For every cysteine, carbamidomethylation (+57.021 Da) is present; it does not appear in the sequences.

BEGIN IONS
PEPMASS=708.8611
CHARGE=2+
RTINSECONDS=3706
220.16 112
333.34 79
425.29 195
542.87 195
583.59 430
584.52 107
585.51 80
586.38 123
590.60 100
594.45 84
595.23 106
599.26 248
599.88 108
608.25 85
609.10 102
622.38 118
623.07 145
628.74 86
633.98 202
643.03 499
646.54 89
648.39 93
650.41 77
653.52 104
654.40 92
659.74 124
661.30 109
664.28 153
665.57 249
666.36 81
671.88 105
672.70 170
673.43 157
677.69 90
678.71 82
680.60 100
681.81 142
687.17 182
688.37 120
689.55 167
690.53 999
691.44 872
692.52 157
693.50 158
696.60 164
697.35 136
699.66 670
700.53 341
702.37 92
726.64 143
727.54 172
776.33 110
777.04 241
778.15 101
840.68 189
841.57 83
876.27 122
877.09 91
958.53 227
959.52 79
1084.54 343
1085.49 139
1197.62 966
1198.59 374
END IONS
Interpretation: SLEEPMRQIISN
Confidence in the match: confident
Modifications: none
Molecular formula: C59H101N17O21S
Matched intensity: 31%
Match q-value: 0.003
Neutral mass: 1415.708 Da
Termini: one end was not made by the enzyme
Residues whose order the peaks leave open: L2-E4, P5-M6, R7-I9
Assignments: 220.16 = y2; 333.34 = y3; 643.03 = b11++; 665.57 = y11++; 687.17 = b6; 699.66 = precursor-H2O++; 958.53 = y8; 959.52 = y8 iso1; 1084.54 = b9; 1085.49 = b9 iso1; 1197.62 = b10; 1198.59 = b10 iso1

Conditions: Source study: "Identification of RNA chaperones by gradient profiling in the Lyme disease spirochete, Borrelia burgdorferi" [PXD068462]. Sample: Borreliella burgdorferi. Experimental condition: run type: fraction series; strain: B31-5A4; material: cell lysate; medium: BSK-II medium; extract: glycerol gradient 10-40% fraction; fraction: fraction 7. The protein sample was treated with trypsin for digestion. The fragmentation method was CID, and the measurements were made on LTQ Orbitrap Velos. Fragments were measured at unit resolution, so match them within 0.5 m/z.